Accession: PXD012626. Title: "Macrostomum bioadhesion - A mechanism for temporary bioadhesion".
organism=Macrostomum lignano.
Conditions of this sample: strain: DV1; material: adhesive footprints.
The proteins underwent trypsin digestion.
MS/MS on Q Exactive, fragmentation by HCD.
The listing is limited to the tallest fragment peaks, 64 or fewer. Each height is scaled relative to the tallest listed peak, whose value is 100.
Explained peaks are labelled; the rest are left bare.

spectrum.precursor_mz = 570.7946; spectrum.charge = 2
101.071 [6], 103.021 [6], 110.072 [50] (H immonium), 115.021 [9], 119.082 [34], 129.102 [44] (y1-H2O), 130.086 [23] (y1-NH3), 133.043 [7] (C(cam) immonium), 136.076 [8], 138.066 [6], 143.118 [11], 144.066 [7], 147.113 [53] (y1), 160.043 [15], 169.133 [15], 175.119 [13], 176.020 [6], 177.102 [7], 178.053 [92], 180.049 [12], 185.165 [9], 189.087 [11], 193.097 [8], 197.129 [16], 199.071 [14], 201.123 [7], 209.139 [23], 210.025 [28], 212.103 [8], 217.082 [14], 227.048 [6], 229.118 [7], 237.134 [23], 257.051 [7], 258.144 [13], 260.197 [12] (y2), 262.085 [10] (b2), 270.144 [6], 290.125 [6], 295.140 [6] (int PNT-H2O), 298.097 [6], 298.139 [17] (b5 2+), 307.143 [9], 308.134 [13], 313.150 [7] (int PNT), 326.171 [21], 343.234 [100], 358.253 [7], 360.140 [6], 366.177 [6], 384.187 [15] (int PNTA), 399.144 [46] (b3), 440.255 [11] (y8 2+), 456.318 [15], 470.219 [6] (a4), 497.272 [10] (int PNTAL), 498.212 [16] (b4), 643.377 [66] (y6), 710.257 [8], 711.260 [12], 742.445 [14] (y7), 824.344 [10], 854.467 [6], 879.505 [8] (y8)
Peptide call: TC[Carbamidomethyl]HVPNTALK
Probability correct: 99%
Modified residues: carbamidomethylation on C2 | Formula: C48H81N15O15S | Theoretical neutral mass: 1139.5757 Da | Precursor error: -0.9 ppm | Explained intensity: 39% | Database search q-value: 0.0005 | Neutral mass: 1139.575 Da | Stretches of unproven order: T1-C2, N6-A8